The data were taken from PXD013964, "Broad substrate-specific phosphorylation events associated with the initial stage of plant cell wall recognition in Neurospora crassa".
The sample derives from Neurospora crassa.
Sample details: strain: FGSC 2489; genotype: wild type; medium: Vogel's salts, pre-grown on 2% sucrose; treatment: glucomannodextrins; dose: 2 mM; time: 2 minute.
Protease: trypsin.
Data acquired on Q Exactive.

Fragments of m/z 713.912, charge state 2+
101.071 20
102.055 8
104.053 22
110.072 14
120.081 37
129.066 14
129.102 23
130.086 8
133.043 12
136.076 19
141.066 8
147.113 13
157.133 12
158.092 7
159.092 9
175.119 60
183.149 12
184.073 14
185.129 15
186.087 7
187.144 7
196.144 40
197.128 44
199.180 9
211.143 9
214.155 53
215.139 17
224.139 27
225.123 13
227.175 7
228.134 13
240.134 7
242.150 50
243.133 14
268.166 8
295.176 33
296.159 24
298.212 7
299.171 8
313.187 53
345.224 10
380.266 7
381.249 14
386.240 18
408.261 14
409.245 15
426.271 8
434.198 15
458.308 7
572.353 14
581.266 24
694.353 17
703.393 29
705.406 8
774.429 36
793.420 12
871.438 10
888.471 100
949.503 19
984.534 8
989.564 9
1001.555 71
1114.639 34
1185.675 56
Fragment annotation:
y1 +R 175.119
y3 +AV 345.224
y4 +L 458.308
y5 +N 572.353
y6 +M 703.393
y7 +A 774.429
y8 +N 888.471
y9 +L 1001.555
y10 +L 1114.639
y11 +A 1185.675
b2 +QL 242.150
b3 +A 313.187
b4 +L 426.271
y1-NH3 158.092
y8-NH3 871.438
y9-NH3 984.534
b2-H2O 224.139
b2-NH3 225.123
b3-H2O 295.176
b3-NH3 296.159
b4-H2O 408.261
b4-NH3 409.245
a1 101.071
a2 214.155
parent-NH3^2 705.406
internal LA-CO 157.133
internal LA 185.129
internal NA 186.087
internal LL-CO 199.180
internal LL 227.175
internal LN 228.134
internal LAL 298.212
internal LNA 299.171
M immonium 104.053
Hits:
1. QLALLNAMNLAVR - 0.99
Monoisotopic mass: 1425.8126 Da | Explained intensity: 65% | Bond coverage: 10 of 12 | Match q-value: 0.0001 | Taxon: Neurospora crassa | Neutral mass: 1425.809 Da